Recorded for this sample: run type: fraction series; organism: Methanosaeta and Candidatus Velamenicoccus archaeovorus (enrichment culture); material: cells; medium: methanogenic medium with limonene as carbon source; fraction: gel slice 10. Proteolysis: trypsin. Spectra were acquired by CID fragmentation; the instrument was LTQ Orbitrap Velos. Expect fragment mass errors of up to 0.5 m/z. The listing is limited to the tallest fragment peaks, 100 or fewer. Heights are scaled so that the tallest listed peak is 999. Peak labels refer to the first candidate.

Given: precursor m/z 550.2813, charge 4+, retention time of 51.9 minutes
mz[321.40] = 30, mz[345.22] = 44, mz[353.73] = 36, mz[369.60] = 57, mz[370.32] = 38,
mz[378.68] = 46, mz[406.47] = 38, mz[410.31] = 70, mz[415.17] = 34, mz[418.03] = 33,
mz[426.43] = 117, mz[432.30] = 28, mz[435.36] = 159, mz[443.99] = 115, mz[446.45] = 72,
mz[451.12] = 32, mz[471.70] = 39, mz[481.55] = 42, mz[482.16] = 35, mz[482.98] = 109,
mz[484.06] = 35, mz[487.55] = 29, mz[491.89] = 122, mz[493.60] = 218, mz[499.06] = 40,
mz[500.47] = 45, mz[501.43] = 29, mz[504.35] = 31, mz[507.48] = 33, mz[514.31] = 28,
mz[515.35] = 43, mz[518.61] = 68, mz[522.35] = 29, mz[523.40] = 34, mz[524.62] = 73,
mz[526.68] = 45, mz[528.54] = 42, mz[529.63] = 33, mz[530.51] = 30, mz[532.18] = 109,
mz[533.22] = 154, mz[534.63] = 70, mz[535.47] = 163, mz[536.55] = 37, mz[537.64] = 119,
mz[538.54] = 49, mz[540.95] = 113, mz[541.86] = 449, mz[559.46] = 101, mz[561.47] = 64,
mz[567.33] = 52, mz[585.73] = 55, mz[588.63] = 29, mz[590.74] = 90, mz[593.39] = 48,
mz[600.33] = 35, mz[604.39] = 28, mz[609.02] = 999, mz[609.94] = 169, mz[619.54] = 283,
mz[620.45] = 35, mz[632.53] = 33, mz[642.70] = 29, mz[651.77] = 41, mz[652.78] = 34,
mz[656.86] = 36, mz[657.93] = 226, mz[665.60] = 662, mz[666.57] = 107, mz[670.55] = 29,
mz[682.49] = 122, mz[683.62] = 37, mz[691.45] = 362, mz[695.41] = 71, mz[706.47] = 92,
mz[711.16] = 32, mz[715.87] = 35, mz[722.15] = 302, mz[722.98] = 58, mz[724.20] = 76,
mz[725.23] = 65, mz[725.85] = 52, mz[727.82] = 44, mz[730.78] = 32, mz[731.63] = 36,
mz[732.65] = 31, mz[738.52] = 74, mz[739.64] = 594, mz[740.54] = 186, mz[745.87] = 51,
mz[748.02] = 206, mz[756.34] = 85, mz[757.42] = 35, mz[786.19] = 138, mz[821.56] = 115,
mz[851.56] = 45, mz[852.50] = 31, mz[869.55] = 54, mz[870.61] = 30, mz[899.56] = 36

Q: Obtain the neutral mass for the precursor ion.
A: Subtract 1.00728 from the m/z and multiply the result by 4: 2197.096 Da.

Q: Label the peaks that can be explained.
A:
535.47 → y9 2+
665.60 → y11 2+ +LF
722.15 → y12 2+ +L
786.19 → y13 2+ +Q
590.74 → y15 3+ +AQ
756.34 → b7
491.89 → b9 2+ or y8 2+
609.02 → y10 2+ or b11 2+
757.42 → b7 isotope

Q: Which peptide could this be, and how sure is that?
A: QVNSAQQLLFSDAVHHTFR
Match probability: 98%

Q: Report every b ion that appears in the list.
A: b7.

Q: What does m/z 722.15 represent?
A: m/z 722.15 is due to y12 2+, that is, the last 12 residues (LLFSDAVHHTFR), charge 2+.